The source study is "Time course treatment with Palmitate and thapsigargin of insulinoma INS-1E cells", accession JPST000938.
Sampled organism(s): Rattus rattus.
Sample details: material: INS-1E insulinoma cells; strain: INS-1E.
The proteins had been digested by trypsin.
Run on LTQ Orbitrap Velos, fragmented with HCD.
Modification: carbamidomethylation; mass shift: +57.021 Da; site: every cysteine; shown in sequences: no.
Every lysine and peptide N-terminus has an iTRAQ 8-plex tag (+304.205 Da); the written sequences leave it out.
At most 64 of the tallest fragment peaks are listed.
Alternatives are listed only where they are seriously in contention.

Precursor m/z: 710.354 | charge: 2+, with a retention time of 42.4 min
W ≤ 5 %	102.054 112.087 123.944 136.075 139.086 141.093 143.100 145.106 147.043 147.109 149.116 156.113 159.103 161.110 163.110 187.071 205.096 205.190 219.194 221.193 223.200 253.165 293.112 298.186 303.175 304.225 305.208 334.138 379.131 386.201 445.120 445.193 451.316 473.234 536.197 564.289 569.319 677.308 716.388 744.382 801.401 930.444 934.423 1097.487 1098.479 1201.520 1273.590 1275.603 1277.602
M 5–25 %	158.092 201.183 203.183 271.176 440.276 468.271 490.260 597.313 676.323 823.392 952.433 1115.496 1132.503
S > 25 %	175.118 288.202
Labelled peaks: y1 +R = 175.118; y2 +L = 288.202; y4 +SD = 490.260; y6 +GE = 676.323; y7 +F = 823.392; y8 +E = 952.433; b1 +Y = 468.271; b2 +E = 597.313; b3 +F = 744.382; b4 +G = 801.401; b5 +E = 930.444; b7 +SD = 1132.503; y1-NH3 = 158.092; y2-NH3 = 271.176; y3-NH3 = 386.201; y4-NH3 = 473.234; y8-H2O = 934.423; a1 = 440.276; a2 = 569.319; a3 = 716.388; internal GE = 187.071; internal FG = 205.096; internal EFG = 334.138; internal ESDL = 445.193; immonium E = 102.054; immonium R-NH3 = 112.087; immonium Y = 136.075; whole tag = 305.208
What it could be: {"YEFGESDLR": "99%"}
Formula: C56[13C]7H94N15[15N]O21 | Calculated monoisotopic mass: 1418.6985 Da | Intensity explained: 69% | Protein: Cytoplasmic dynein 1 heavy chain 1 (Dync1h1, P38650) | Residues: 4203-4211 | Neutral mass: 1418.693 Da | Residues whose order the peaks leave open: S6-D7